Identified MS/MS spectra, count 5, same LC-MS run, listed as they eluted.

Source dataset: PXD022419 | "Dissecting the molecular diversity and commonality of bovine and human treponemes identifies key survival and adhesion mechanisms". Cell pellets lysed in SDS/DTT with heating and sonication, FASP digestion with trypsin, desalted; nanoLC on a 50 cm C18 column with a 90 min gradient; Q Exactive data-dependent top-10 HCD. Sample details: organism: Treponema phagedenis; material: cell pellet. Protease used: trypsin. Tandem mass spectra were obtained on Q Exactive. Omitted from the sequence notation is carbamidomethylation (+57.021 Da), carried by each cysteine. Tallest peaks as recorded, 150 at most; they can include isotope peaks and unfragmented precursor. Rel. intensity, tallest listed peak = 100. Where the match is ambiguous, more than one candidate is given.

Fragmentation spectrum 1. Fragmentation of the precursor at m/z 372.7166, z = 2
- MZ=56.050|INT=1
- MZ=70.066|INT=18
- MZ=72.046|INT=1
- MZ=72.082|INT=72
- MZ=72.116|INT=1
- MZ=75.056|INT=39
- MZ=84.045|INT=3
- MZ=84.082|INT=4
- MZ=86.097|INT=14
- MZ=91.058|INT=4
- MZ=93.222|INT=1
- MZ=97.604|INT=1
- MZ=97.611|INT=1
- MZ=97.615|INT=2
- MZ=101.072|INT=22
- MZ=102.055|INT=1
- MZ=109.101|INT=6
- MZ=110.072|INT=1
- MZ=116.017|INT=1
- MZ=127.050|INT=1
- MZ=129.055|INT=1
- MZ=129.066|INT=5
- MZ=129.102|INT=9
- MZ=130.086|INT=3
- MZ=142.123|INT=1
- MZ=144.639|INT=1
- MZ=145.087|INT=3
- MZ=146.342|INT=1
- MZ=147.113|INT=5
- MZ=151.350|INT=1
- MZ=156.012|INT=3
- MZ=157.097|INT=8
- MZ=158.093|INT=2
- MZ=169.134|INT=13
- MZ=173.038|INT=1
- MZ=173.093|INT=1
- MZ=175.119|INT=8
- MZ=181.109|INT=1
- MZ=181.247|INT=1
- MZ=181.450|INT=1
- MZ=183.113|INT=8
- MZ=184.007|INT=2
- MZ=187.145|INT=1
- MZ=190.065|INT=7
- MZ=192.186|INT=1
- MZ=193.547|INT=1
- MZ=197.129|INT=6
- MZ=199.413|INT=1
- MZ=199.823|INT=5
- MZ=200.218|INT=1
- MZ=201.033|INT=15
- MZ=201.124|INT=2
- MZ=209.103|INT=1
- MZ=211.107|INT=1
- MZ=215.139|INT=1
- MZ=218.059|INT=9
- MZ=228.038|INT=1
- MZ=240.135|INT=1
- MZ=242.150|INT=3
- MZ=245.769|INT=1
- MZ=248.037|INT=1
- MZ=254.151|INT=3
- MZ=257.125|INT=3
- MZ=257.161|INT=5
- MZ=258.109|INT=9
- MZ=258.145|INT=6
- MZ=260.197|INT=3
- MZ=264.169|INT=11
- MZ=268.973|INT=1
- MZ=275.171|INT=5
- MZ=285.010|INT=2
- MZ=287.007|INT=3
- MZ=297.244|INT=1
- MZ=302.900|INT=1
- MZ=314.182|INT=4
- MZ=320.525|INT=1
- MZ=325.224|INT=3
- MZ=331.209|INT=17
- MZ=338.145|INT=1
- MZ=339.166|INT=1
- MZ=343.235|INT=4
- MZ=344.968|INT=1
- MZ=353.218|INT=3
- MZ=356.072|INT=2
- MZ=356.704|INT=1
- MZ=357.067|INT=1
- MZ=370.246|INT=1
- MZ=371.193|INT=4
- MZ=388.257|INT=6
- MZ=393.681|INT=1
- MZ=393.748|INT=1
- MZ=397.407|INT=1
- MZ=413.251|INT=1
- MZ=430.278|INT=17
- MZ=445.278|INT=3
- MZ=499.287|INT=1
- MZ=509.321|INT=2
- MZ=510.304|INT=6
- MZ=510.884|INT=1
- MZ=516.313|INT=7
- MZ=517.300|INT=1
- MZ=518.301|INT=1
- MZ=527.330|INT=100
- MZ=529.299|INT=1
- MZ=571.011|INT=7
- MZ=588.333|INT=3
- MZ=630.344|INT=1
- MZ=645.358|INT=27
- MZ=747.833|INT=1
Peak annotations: 72.08: imm V; 645.36: y6; 101.07: imm Q; 86.10: imm L/I; 129.10: a2; 258.11: internal GAE; 157.10: b2; 388.26: y3; 258.15: y2-NH3; 147.11: y1; 257.16: y2-H2O; 275.17: y2; 371.19: internal ELQ; 84.08: imm K-NH3; 588.33: y5; 130.09: y1-NH3; 84.05: imm E-H2O; 102.06: imm E; 517.30: y4; 499.29: y4-H2O; 370.25: y3-H2O; 518.30: y4 M+1; 339.17: b4-H2O
Match: VGAELQK (prob. 99%)
Mods: none
Formula: C32H57N9O11
Monoisotopic mass: 743.4178 Da
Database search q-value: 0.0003

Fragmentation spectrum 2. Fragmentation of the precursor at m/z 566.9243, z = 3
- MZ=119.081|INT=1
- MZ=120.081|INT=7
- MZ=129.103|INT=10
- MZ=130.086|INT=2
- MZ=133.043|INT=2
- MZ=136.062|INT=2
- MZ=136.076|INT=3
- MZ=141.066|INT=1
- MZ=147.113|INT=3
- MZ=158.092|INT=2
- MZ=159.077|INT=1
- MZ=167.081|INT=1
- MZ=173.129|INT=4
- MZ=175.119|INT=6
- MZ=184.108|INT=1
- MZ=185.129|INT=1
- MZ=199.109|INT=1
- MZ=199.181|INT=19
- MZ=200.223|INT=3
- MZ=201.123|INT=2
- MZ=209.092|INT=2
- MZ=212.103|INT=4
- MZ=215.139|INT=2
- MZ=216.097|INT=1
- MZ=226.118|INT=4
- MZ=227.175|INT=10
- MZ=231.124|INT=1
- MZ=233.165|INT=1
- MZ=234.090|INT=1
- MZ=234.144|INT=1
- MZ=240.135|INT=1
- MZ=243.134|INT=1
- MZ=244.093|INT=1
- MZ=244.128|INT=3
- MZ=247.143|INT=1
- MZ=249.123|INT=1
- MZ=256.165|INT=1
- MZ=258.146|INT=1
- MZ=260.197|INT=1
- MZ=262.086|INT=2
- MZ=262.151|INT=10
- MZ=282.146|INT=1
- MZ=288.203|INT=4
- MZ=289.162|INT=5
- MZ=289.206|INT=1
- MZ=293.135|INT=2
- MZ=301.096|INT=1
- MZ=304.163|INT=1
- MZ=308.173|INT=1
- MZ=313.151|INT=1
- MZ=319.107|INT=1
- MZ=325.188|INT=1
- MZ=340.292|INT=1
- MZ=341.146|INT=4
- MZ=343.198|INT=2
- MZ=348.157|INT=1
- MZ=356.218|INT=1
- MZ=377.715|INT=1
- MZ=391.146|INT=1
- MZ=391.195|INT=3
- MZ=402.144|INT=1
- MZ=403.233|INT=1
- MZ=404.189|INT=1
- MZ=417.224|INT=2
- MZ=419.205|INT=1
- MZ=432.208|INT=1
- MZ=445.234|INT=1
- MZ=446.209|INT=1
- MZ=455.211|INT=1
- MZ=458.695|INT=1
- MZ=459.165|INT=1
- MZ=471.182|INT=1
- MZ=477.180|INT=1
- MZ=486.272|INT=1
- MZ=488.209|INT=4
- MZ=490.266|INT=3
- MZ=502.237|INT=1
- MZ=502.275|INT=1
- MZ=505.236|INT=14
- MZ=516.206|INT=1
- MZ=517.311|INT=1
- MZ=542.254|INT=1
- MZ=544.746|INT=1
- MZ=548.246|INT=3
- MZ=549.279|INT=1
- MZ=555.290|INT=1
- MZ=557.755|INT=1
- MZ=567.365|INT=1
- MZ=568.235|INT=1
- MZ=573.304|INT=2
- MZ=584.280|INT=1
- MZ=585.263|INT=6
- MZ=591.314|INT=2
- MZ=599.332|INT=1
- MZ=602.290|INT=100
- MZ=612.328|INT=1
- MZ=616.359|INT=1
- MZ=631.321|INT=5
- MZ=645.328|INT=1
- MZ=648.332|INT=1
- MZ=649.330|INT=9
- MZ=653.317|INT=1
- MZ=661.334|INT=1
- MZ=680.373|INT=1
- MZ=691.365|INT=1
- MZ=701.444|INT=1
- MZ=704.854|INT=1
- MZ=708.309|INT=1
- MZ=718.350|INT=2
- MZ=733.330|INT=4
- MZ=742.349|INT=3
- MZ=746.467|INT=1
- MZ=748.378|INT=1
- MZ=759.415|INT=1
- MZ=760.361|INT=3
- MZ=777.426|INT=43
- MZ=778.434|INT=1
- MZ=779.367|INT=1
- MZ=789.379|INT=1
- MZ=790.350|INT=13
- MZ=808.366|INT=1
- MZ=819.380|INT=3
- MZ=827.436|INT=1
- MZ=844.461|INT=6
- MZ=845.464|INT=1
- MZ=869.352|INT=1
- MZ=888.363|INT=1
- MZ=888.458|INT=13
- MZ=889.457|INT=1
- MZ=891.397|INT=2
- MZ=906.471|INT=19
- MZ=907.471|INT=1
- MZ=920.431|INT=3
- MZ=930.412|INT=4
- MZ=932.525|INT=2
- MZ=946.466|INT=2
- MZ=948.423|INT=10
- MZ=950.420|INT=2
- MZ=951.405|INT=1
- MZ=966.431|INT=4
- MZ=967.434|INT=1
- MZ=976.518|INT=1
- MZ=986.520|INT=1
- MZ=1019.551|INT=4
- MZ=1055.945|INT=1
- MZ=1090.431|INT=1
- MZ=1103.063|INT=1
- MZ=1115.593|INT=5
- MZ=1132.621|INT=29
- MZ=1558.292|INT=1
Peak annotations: 602.29: y5; 505.24: y4; 790.35: y7; 948.42: y9; 262.15: y2; 120.08: imm F; 585.26: y5-NH3; 175.12: y1; 733.33: y6; 966.43: b9; 930.41: y9-H2O; 341.15: internal PNE; 488.21: y4-NH3; 226.12: b2-H2O; 212.10: internal PN; 244.13: b2; 490.27: b4; 391.20: y3; 158.09: y1-NH3; 133.04: imm C(cam); 891.40: y8; 343.20: b3; 262.09: internal TC; 293.14: y5-NH3++; 573.30: b5-H2O; 591.31: b5; 325.19: b3-H2O; 159.08: internal GT; 584.28: y5-H2O; 301.10: internal TCG-H2O; 319.11: internal TCG; 184.11: internal PN-CO; 244.09: internal NE; 141.07: internal GT-H2O; 808.37: b7; 216.10: internal GTG; 249.12: internal FT; 967.43: b9 M+1; 1090.43: y10-H2O; 247.14: internal VF; 234.09: internal TC-CO; 455.21: b8++
Match: DKVFTCGTGMPNESR (prob. 99%)
Mods: only the fixed ones
Formula: C69H111N21O25S2
Monoisotopic mass: 1697.7501 Da
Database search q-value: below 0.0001
Further peaks fit a co-eluting peptide: LLEPYRVDK, 2+, precursor 566.82. Ions: 147.11: y1; 227.18: b2; 356.22: b3; 517.31: y4; 680.37: y5; 777.43: y6; 906.47: y7; 1019.55: y8

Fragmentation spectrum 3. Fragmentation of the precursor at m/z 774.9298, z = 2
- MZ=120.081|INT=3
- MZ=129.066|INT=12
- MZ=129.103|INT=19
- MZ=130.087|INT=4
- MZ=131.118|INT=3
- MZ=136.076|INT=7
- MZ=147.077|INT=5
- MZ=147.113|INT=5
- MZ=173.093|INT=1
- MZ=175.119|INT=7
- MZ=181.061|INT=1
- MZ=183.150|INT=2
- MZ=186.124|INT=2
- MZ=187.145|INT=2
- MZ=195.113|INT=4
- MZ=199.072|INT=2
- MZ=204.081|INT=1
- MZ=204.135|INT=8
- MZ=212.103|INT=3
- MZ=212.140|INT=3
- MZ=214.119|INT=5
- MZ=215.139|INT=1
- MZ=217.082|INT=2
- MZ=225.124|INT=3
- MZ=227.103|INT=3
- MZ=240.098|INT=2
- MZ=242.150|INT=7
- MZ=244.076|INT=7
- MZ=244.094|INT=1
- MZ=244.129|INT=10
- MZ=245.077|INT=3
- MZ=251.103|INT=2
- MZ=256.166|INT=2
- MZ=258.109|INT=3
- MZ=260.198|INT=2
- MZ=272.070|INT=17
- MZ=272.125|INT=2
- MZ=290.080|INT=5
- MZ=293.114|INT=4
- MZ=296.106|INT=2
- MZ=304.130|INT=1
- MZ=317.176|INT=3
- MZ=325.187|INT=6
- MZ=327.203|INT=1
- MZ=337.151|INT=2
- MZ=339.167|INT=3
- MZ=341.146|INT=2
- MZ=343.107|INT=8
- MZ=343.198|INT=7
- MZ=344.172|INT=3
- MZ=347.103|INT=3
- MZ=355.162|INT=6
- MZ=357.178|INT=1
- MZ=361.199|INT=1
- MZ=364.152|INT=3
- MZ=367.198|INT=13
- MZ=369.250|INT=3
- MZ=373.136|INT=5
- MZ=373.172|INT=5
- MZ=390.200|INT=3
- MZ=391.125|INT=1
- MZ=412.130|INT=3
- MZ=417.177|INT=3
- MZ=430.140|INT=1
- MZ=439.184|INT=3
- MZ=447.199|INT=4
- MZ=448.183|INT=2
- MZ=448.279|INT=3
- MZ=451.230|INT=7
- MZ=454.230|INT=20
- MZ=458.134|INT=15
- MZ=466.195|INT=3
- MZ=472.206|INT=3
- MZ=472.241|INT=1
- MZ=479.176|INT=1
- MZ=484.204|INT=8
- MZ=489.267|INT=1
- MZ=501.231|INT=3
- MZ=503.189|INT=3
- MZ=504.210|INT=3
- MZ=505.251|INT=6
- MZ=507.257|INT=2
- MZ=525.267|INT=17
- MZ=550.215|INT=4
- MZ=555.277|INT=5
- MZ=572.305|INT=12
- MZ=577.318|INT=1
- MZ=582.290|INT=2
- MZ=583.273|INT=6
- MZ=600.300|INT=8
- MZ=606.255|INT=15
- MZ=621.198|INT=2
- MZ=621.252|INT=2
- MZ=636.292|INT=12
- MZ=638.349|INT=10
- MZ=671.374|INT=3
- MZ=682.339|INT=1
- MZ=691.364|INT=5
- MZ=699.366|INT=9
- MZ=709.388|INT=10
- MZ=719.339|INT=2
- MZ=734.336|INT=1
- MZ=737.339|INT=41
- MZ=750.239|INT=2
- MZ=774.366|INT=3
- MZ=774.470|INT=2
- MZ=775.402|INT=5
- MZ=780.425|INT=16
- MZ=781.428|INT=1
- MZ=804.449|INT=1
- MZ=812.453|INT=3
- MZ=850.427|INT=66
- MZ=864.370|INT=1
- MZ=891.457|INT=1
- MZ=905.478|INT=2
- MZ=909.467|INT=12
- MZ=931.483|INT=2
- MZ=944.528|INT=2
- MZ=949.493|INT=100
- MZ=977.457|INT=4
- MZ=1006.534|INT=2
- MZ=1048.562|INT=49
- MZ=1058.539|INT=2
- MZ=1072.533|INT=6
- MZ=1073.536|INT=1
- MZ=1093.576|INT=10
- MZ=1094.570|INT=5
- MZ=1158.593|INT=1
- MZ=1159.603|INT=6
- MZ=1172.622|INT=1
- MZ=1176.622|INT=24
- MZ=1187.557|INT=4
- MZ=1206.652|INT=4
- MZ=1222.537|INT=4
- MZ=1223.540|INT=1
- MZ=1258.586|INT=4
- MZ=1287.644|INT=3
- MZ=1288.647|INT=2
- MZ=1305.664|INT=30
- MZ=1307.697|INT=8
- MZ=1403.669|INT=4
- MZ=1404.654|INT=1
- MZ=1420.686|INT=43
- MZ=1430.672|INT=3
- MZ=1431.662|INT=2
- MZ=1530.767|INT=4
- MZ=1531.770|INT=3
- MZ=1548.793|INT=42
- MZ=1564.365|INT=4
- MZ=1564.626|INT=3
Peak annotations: 129.10: y1-H2O; 1093.58: y10; 709.39: y13-H2O++; 1307.70: y12; 343.20: b3; 242.15: b2; 325.19: b3-H2O; 147.11: y1; 691.36: y6; 1094.57: y10 M+1; 1206.65: y11; 130.09: y1-NH3; 225.12: b2-NH3; 448.28: y4; 1006.53: y9; 804.45: y7; 577.32: y5
Match: LQTISTTLNESLTK (prob. 90%)
Mods: none
Formula: C66H117N17O25
Monoisotopic mass: 1547.8407 Da
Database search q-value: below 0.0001
Further peaks fit a co-eluting peptide: KDEQVVLTMGSWR, 2+, precursor 774.89. Ions: 175.12: y1; 244.13: b2; 361.20: y2; 373.17: b3; 501.23: b4; 505.25: y4; 600.30: b5; 636.29: y5; 699.37: b6; 737.34: y6; 812.45: b7; 850.43: y7; 949.49: y8; 1048.56: y9; 1176.62: y10; 1305.66: y11; 1420.69: y12

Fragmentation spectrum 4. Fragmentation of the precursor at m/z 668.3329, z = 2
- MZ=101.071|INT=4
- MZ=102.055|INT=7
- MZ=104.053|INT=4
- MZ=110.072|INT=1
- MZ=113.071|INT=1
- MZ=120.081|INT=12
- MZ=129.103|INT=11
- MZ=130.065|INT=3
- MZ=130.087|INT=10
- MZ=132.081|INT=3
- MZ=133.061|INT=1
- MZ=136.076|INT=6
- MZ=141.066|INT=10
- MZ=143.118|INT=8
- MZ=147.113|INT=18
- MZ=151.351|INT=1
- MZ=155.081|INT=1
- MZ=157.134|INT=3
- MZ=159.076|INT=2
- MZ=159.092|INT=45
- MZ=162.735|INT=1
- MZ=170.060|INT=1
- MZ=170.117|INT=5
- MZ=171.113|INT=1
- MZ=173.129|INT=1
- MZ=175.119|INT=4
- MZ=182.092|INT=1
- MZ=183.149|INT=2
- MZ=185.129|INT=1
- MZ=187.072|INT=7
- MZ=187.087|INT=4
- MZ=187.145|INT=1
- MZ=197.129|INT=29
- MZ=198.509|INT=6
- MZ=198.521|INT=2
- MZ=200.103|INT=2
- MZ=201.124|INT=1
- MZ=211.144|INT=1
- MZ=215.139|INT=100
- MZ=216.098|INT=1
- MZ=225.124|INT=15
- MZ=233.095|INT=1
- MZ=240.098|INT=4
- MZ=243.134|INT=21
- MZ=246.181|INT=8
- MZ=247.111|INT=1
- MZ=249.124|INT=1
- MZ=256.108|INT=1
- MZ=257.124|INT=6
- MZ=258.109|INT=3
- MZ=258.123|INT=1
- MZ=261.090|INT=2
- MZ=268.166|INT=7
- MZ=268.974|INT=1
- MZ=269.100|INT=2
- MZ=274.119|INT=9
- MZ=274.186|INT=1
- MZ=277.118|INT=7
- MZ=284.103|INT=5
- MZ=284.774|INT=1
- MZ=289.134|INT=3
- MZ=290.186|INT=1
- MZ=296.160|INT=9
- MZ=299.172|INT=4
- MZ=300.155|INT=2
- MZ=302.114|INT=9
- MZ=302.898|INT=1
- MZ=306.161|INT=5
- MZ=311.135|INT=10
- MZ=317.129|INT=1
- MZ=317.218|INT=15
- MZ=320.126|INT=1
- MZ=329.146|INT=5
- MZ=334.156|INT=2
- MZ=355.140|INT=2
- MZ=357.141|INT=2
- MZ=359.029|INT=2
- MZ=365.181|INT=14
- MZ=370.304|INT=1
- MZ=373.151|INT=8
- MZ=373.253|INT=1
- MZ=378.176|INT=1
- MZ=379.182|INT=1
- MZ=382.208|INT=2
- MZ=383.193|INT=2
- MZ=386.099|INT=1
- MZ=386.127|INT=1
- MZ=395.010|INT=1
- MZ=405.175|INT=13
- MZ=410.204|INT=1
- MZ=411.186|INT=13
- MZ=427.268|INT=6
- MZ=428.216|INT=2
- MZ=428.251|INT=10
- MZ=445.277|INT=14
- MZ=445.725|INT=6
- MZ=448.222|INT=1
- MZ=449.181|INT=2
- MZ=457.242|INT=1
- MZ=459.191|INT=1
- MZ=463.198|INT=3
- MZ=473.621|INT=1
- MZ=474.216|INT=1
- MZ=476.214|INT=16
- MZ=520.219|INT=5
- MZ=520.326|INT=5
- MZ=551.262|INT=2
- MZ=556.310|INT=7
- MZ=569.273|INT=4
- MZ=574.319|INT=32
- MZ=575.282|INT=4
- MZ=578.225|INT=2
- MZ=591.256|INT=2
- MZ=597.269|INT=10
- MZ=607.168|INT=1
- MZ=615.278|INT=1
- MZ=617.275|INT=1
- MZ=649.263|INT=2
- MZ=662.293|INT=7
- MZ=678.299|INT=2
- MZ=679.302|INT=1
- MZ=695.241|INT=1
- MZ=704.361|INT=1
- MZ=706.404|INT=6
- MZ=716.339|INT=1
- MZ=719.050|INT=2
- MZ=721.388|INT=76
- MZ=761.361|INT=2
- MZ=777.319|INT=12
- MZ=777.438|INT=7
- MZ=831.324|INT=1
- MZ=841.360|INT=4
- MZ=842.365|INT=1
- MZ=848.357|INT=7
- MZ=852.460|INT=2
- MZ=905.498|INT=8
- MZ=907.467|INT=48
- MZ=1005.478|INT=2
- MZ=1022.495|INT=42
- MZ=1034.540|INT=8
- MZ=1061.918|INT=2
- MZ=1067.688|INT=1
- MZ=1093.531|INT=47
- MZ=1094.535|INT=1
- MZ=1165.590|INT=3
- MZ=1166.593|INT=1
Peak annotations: 215.14: a2; 721.39: y6; 907.47: y7; 1093.53: y9; 159.09: imm W; 1022.50: y8; 574.32: y5; 243.13: b2; 147.11: y1; 476.21: internal FEQA; 225.12: b2-H2O; 317.22: y3; 445.28: y4; 405.18: internal FEQ; 411.19: b4-H2O; 120.08: imm F; 129.10: y1-H2O; 428.25: y4-NH3; 597.27: b5-H2O; 130.09: y1-NH3; 311.14: internal EQA-H2O; 274.12: internal DW-CO; 296.16: b3-H2O; 302.11: internal DW; 246.18: y2; 373.15: internal ADW; 187.07: internal AD; 556.31: y5-H2O; 277.12: internal FE; 102.06: a1; 427.27: y4-H2O; 445.73: y7-NH3++; 329.15: internal EQA; 306.16: internal WF-CO; 520.22: internal ADWF; 240.10: internal EQ-H2O; 101.07: imm Q; 299.17: internal QAV; 258.11: internal EQ; 463.20: internal WFE; 157.13: internal LA-CO; 578.23: internal DWFE; 591.26: internal WFEQ; 200.10: internal QA; 428.22: internal EQAV; 159.08: internal AD-CO; 300.16: internal LAD; 449.18: internal DWF; 334.16: internal WF; 615.28: b5; 249.12: internal FE-CO; 704.36: y6-NH3; 185.13: internal LA; 1094.54: y9 M+1
Match: ELADWFEQAVK (prob. 99%)
Mods: none
Formula: C62H90N14O19
Monoisotopic mass: 1334.6507 Da
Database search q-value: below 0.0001
Further peaks fit a co-eluting peptide: GIMEQAWFVVR, 2+, precursor 668.35. Ions: 171.11: b2; 175.12: y1; 274.19: y2; 373.25: y3; 520.33: y4; 706.40: y5; 777.44: y6; 905.50: y7; 1034.54: y8; 1165.59: y9

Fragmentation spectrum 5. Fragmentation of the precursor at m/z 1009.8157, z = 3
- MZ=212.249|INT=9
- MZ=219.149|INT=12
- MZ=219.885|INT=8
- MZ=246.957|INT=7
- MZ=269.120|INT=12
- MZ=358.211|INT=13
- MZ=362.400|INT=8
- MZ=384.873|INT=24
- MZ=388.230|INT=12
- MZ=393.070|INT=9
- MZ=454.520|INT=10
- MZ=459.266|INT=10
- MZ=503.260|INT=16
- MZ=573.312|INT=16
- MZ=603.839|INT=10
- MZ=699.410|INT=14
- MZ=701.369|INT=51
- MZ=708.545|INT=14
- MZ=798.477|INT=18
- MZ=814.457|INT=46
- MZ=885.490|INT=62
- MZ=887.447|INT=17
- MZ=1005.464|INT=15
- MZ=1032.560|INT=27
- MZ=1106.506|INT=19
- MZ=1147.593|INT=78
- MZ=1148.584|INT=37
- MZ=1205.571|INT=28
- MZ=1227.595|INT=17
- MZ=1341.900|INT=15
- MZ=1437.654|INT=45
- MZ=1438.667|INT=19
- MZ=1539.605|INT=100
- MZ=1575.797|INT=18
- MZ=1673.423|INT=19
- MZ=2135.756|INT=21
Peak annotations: 1147.59: y11; 885.49: y9; 701.37: y7; 814.46: y8; 1032.56: y10; 1575.80: y16; 573.31: y6; 388.23: y4; 219.15: a2; 459.27: y5
Match: FVAETMLSEMQNAGSGNIDFAIQNAGGVR (prob. 90%)
Mods: none
Formula: C128H203N37O44S2
Monoisotopic mass: 3026.4226 Da
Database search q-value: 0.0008